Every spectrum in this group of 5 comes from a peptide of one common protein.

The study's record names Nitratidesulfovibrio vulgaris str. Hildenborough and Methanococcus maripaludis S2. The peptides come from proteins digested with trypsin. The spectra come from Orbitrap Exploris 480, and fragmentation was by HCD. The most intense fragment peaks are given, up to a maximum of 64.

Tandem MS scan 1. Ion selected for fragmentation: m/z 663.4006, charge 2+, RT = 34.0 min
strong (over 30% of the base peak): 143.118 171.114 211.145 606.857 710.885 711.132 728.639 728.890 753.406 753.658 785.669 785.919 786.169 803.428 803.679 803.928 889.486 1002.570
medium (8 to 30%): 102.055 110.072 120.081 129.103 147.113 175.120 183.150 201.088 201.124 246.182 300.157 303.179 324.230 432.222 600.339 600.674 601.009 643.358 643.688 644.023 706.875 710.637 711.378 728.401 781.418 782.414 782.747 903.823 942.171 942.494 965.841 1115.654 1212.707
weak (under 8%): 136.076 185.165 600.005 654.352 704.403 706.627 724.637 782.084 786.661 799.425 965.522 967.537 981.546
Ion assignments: 102.055 [imm E], 129.103 [y1-H2O], 147.113 [y1], 183.150 [a2], 211.145 [b2], 246.182 [y2], 324.230 [b3], 606.857 [y11++], 704.403 [y6], 889.486 [y8], 981.546 [b9], 1002.570 [y9], 1115.654 [y10], 1212.707 [y11]
Interpretation: IPLLGQEMVVVK - confident

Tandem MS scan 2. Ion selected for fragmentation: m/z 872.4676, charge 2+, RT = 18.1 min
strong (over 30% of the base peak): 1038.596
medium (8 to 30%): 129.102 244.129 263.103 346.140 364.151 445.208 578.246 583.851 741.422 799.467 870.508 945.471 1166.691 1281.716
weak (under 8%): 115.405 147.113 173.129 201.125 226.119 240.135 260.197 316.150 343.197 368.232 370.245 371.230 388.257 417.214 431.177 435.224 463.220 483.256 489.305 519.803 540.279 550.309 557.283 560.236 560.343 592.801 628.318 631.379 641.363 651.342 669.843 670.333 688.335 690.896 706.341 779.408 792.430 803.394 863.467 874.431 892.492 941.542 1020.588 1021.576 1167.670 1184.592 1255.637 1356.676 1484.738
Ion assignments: 129.102 [y1-H2O], 147.113 [y1], 173.129 [TV-CO internal], 201.125 [TV internal], 240.135 [PAA internal], 244.129 [DK internal], 260.197 [y2], 263.103 [b2], 316.150 [DTV internal], 343.197 [VDK internal], 346.140 [b3-H2O], 364.151 [b3], 368.232 [KPAA internal], 370.245 [y3-H2O], 371.230 [y3-NH3], 388.257 [y3], 431.177 [DTVD internal], 435.224 [a4], 445.208 [b4-H2O], 463.220 [b4], 489.305 [y4], 519.803 [y11++], 540.279 [PAAATQ internal], 557.283 [b11++], 560.236 [b5-H2O], 560.343 [y5], 578.246 [b5], 583.851 [y12++], 592.801 [b12++], 628.318 [b13++], 631.379 [y6], 641.363 [y13++], 669.843 [b14-H2O++], 670.333 [b14-NH3++], 688.335 [b6-H2O], 690.896 [y14++], 706.341 [b6], 741.422 [y15++], 799.467 [y8], 803.394 [b7], 863.467 [precursor-H2O++], 870.508 [y9], 874.431 [b8], 941.542 [y10], 945.471 [b9], 1020.588 [y11-H2O], 1021.576 [y11-NH3], 1038.596 [y11], 1166.691 [y12], 1184.592 [b12], 1255.637 [b13], 1281.716 [y13], 1356.676 [b14], 1484.738 [b15]
Interpretation: FDTVDKPAAPAAATQLK - confident

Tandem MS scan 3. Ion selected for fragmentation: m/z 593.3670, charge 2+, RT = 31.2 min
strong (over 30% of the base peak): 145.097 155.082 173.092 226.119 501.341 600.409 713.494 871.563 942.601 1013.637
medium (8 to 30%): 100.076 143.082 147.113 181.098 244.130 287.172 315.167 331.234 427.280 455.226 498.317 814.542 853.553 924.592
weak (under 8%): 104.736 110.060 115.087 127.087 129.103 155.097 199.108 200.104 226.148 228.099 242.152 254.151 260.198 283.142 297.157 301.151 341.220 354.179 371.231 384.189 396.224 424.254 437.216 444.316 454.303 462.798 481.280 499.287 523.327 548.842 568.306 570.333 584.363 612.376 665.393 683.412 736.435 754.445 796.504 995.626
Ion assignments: 115.087 [AA-CO internal], 129.103 [y1-H2O], 143.082 [AA internal], 145.097 [a2], 147.113 [y1], 155.082 [b2-H2O], 173.092 [b2], 200.104 [AAG internal], 226.119 [b3-H2O], 242.152 [GIA internal], 244.130 [b3], 260.198 [y2], 287.172 [a4], 297.157 [b4-H2O], 301.151 [TAAG internal], 315.167 [b4], 331.234 [y3], 341.220 [VGIA internal], 354.179 [b5-H2O], 371.231 [GTIV internal], 427.280 [y9-H2O++], 444.316 [y4], 455.226 [b6-H2O], 462.798 [y10-H2O++], 498.317 [y11-H2O++], 501.341 [y5], 548.842 [y12-H2O++], 568.306 [b7-H2O], 584.363 [precursor-H2O++], 600.409 [y6], 713.494 [y7], 814.542 [y8], 853.553 [y9-H2O], 871.563 [y9], 924.592 [y10-H2O], 942.601 [y10], 995.626 [y11-H2O], 1013.637 [y11]
Interpretation: ATAAGTIVGIALK - confident

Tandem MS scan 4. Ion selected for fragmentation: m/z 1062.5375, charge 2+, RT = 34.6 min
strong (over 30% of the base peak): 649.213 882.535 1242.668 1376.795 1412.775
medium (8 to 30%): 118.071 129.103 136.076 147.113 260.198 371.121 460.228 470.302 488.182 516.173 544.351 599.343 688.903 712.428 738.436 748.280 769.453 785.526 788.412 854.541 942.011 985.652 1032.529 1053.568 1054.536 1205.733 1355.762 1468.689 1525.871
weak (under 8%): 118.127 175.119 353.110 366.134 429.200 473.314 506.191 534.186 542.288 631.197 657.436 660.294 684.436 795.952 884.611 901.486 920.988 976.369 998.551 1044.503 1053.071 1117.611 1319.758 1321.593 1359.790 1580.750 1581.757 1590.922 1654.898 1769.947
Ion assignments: 129.103 [y1-H2O], 136.076 [imm Y], 147.113 [y1], 260.198 [y2], 353.110 [b4-H2O], 366.134 [DSY internal], 371.121 [b4], 473.314 [y4], 506.191 [a5], 516.173 [b5-H2O], 534.186 [b5], 544.351 [y5], 631.197 [b6-H2O], 649.213 [b6], 657.436 [y6], 688.903 [y13++], 738.436 [y14++], 748.280 [b7], 785.526 [y7], 795.952 [y15++], 920.988 [y17++], 976.369 [b10], 985.652 [y9], 1205.733 [y11], 1319.758 [y12], 1376.795 [y13], 1580.750 [b15], 1581.757 [b15 13C]
Interpretation: [-17.0265]-QGDSYDVGNGYTVKIANVLK - confident

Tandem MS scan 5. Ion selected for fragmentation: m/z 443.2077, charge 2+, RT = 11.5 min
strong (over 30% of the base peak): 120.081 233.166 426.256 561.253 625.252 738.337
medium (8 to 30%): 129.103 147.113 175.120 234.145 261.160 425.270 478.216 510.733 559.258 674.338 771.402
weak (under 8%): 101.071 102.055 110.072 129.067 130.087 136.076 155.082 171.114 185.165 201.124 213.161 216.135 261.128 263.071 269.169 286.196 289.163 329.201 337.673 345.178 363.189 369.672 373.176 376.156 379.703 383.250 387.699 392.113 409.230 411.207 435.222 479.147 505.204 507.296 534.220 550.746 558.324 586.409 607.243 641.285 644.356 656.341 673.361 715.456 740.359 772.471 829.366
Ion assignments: 102.055 [imm E], 120.081 [imm F], 129.103 [y1-H2O], 130.087 [y1-NH3], 147.113 [y1], 216.135 [y2-H2O], 233.166 [a2], 234.145 [y2], 261.128 [LM[+15.9949] internal], 261.160 [b2], 263.071 [M[+15.9949]D internal], 337.673 [y6-CH4SO++], 345.178 [y3-H2O], 363.189 [y3], 369.672 [y6++], 376.156 [LM[+15.9949]D internal], 392.113 [M[+15.9949]DE internal], 411.207 [precursor-CH4SO++], 478.216 [y4], 479.147 [M[+15.9949]DES internal], 561.253 [y5-CH4SO], 607.243 [y5-H2O], 625.252 [y5], 674.338 [y6-CH4SO], 738.337 [y6]
Interpretation: FLM[+15.9949]DESK - confident

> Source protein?
S-layer protein (slp, Q6M088, Methanococcus maripaludis).

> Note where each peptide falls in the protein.
IPLLGQEMVVVK (251-262), QGDSYDVGNGYTVKIANVLK (283-302), FDTVDKPAAPAAATQLK (325-341), ATAAGTIVGIALK (404-416), FLMDESK (452-458).

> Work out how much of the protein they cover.
They cover 12% of the protein, 69 of its 575 residues.